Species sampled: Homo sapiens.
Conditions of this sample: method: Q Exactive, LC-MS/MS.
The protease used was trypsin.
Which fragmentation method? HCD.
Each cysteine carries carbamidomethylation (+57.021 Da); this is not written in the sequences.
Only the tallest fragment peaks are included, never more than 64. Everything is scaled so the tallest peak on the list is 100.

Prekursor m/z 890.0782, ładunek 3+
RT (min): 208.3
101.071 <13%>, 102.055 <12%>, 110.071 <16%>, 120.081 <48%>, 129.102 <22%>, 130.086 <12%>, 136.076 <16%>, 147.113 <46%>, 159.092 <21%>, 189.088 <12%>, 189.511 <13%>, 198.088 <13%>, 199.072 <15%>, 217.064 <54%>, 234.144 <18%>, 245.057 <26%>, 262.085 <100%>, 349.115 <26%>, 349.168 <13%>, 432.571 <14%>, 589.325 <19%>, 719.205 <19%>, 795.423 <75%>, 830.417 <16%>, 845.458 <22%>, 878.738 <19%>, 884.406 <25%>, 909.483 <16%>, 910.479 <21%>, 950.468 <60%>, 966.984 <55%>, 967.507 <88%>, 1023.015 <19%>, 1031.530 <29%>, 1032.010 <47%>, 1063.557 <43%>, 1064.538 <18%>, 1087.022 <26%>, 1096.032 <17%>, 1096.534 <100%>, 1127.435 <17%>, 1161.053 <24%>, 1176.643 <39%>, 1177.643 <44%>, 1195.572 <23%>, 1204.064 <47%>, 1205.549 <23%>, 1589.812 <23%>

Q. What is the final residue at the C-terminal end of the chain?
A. Lysine, written K.

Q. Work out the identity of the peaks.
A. 147.113 y1, 234.144 y2, 950.468 y9, 1063.557 y10, 1176.643 y11, 795.423 y14++, 909.483 y16++, 966.984 y17++, 1031.530 y18++, 1096.032 y19++, 1204.064 y21++, 262.085 b2, 349.115 b3, 129.102 y1-H2O, 130.086 y1-NH3, 159.092 y3-H2O++, 1023.015 y18-NH3++, 1087.022 y19-H2O++, 1195.572 y21-NH3++, 198.088 b2-CH4SO, 245.057 b2-NH3, 719.205 b6-NH3, 884.406 precursor-NH3+++, 189.088 internal-TS, 101.071 imm Q, 102.055 imm E, 1177.643 y11 iso1

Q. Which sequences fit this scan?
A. M[+15.9949]NSEEEDEVWQVIIGARAEMTSK
Confidence in the match: 99%

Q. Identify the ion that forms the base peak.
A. The annotation at m/z 262.085 is b2, which stands for the first 2 residues (MN), charge 1+.

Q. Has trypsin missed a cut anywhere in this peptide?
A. 1 (after R17).